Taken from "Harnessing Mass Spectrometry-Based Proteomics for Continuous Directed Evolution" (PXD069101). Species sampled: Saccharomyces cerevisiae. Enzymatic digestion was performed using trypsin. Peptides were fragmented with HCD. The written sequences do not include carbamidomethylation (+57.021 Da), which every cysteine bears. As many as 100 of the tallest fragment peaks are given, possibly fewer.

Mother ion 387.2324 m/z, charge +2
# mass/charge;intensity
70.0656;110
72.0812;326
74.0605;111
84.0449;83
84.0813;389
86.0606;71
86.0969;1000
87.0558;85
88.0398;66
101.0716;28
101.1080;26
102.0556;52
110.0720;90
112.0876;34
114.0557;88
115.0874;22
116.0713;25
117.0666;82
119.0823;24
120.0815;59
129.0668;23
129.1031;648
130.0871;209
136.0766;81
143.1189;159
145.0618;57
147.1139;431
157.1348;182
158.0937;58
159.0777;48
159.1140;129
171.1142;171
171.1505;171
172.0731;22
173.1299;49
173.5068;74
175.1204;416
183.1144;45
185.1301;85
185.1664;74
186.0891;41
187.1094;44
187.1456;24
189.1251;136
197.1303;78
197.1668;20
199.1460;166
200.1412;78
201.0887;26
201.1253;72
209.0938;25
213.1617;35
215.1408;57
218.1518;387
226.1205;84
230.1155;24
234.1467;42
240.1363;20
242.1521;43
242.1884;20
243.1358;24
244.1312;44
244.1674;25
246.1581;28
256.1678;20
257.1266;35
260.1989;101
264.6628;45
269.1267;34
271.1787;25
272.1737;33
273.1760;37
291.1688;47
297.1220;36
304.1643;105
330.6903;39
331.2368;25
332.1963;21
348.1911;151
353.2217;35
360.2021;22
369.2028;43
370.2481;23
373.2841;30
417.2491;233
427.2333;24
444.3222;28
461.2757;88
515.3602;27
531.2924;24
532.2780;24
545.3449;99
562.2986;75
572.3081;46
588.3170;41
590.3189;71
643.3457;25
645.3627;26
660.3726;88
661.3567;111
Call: SGNAAILK (99%)
Chemical formula: C33H60N10O11 | Theoretical neutral mass: 772.4443 Da | Error: +7.7 ppm | Intensity explained: 34% | Bonds covered: 6 of 7 | Protein's organism: Saccharomyces cerevisiae | Neutral mass: 772.450 Da | Residues the ladder does not order: S1-G2
Peak annotations:
* 84.0813 = immonium K-17
* 86.0969 = immonium L/I
* 87.0558 = immonium N
* 101.1080 = immonium K
* 117.0666 = a2
* 129.1031 = y1-18
* 130.0871 = y1-17
* 145.0618 = b2
* 147.1139 = y1
* 242.1884 = y2-18
* 256.1678 = int. AAI
* 257.1266 = int. NAA
* 260.1989 = y2
* 373.2841 = y3
* 444.3222 = y4
* 515.3602 = y5